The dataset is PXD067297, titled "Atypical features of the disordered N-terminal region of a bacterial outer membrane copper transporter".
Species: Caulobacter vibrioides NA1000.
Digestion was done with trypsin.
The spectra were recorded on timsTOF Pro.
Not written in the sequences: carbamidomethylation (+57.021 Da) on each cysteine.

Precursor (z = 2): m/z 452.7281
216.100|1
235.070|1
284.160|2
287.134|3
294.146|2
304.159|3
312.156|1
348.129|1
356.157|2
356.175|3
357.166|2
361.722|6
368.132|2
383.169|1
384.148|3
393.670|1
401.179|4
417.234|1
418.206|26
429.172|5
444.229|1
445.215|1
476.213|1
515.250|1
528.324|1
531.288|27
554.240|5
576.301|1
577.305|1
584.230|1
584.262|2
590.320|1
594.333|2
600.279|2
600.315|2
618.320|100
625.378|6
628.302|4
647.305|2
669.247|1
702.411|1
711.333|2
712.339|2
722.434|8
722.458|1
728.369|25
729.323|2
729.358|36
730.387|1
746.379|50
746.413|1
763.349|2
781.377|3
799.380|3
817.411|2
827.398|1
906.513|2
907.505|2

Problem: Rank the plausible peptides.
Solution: SAQSINER
Posterior probability: 99%

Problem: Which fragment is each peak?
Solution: 216.100 (int QS) | 287.134 (b3+) | 304.159 (y2+) | 356.157 (b4-H2O+) | 401.179 (y3-NH3+) | 418.206 (y3+) | 531.288 (y4+) | 584.262 (b6-NH3+) | 600.315 (y5-H2O+) | 618.320 (y5+) | 728.369 (y6-H2O+) | 729.358 (y6-NH3+) | 746.379 (y6+) | 817.411 (y7+)

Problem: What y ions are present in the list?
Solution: y2, y3, y4, y5, y6 and y7.